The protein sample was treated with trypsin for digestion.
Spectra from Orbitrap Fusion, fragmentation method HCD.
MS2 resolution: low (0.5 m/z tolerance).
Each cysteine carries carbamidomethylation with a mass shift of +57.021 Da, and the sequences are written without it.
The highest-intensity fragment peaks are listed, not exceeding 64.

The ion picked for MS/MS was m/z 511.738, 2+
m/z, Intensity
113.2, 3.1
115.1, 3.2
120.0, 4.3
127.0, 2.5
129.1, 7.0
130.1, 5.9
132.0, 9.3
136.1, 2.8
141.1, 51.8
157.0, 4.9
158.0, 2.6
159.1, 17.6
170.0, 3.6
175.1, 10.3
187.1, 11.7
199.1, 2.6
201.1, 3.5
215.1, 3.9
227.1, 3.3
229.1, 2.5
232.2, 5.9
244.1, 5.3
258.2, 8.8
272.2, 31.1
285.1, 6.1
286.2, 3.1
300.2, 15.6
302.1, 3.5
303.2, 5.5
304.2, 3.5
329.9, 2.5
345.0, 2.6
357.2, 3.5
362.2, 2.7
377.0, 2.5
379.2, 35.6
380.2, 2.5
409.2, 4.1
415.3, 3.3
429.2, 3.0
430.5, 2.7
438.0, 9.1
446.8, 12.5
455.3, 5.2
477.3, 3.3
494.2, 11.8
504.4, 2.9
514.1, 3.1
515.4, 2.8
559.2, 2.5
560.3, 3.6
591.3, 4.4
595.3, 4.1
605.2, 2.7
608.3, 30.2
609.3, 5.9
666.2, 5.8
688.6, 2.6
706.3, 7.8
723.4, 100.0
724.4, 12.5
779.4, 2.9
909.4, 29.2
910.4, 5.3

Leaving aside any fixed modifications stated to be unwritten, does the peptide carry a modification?
No, none to report.

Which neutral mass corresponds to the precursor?
Result 1021.461 Da; calc: (m/z − 1.00728) × 2.

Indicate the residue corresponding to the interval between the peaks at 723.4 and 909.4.
The gap is 186.0, which matches tryptophan (W), residue mass 186.1.

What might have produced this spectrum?
IWDNDFGR
Estimated confidence: very high, 99%

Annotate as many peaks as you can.
mz,ion
120.0,Imm-F
159.1,Imm-W
175.1,y1+
215.1,y2-NH3+
232.2,y2+
272.2,a2+
300.2,b2+
379.2,y3+
380.2,y3+ M+1
415.3,b3+
477.3,y4-NH3+
494.2,y4+
591.3,y5-NH3+
608.3,y5+
609.3,y5+ M+1
706.3,y6-NH3+
723.4,y6+
724.4,y6+ M+1
909.4,y7+
910.4,y7+ M+1

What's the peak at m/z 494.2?
The peak at m/z 494.2 belongs to y4+, i.e. the last 4 residues (DFGR), charge 1+.